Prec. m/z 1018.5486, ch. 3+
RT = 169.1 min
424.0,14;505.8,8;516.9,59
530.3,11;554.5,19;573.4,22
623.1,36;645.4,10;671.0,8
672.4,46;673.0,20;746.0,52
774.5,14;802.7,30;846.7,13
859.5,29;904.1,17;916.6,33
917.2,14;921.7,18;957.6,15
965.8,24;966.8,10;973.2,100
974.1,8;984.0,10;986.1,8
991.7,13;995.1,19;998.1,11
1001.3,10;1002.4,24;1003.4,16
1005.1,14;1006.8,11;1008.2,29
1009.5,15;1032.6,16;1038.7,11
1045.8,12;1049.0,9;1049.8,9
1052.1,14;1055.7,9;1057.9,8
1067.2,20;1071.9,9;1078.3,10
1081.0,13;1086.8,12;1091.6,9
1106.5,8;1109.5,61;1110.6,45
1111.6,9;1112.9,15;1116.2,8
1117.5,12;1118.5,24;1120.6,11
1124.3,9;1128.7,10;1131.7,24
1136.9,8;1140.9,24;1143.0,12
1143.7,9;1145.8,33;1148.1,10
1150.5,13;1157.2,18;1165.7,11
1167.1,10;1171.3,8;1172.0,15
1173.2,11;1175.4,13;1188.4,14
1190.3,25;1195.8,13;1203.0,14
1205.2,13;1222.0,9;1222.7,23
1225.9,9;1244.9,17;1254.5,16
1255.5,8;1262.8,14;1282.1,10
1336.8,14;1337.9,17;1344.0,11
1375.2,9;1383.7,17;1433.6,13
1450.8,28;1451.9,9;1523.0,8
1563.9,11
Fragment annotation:
424.0,b4(2+)
516.9,b6(2+)
530.3,y4
573.4,b7(2+)
623.1,b8(2+)
645.4,y5
672.4,b9(2+)
746.0,b10(2+)
774.5,y6
802.7,b11(2+)
846.7,b4
859.5,b12(2+)
916.6,b13(2+)
921.7,y7
973.2,b14(2+)
1032.6,b6
1067.2,b16(2+)
1091.6,y9-18
1109.5,y9
1110.6,y9 iso1
1128.7,b7-17
1140.9,b17(2+)
1145.8,b7
1222.7,y10
1244.9,b8
1262.8,b19(2+)
1336.8,y11
1344.0,b9
1450.8,y12
1451.9,y12 iso1
1563.9,y13
Candidate sequences: {"(+229.16)-GK(+229.16)SDADLVVFLNNLTSFEDQLNR": "near certain"}
PTMs: a TMT 6/10/11-plex tag on the N-terminus and a TMT 6/10/11-plex tag on K2
Chemical formula: C129[13C]8H219N33[15N]2O43
Error: +0.2 ppm
Intensity explained: 48%
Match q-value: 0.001
Source protein: 2'-5'-oligoadenylate synthase 1A (Oas1a, P11928)
Residues: 73-95
Observed mass: 3052.624 Da
Order not shown by the fragments: G1-D4, A5-D6, T15-S16, Q20-R23

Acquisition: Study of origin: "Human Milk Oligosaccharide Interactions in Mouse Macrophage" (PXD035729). Sample: Mus musculus. Experimental condition: strain: RAW 264.7; material: macrophage cells; extract: streptavidin enrichment of probe-crosslinked proteins. Digestion: trypsin. Fragmentation was done with CID. Low-resolution MS/MS; allow 0.5 m/z on fragment masses.